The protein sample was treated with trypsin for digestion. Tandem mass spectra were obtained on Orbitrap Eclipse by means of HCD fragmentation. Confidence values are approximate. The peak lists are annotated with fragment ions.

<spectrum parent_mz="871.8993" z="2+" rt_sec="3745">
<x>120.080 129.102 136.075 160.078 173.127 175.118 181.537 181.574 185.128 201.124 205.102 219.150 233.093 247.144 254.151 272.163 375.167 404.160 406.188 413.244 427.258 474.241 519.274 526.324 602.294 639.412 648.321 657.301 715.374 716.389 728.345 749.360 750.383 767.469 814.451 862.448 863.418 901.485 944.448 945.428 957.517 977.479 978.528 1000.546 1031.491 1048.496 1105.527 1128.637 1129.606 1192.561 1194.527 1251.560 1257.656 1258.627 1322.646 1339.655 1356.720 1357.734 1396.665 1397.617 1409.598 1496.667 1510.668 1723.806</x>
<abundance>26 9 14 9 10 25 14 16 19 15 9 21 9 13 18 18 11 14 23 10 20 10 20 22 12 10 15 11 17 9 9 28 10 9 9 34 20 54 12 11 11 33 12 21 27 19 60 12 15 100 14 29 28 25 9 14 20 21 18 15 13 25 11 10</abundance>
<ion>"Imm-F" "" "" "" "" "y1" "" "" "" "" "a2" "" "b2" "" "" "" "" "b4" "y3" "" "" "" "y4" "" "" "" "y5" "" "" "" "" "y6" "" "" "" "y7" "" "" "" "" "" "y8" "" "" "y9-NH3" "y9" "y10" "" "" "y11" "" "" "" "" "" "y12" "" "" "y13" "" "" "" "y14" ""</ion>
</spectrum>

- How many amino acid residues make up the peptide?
  The peptide has 16 residues.

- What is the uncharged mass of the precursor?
  By the relation M = (m/z − 1.00728) × 2, M is 1741.784 Da.

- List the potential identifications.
  MTNGFSGADLTEICQR, probability 99%